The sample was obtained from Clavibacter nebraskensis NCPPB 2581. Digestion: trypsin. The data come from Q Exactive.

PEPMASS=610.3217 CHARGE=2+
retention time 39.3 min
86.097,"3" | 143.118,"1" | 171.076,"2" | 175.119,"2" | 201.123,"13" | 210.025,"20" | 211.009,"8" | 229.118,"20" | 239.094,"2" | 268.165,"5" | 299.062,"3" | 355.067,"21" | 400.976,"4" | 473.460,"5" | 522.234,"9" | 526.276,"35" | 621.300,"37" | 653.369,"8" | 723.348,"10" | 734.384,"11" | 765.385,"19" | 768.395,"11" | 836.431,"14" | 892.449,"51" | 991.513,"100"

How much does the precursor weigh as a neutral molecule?
1218.629 Da, calculated as (m/z − 1.00728) × 2.

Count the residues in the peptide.
Peptide length = 11 residues.

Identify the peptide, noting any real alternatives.
VEVGTIVTMDR
Confidence in the match: firm, 99%

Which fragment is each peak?
imm(L/I) (86.097); y1 (175.119); a2 (201.123); b2 (229.118); y4 (522.234); y5 (621.300); y6 (734.384); y8 (892.449); y9 (991.513)

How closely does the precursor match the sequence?
With a calculated m/z of 610.3212, the error comes to +0.8 ppm.

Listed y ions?
y1, y4, y5, y6, y8 and y9.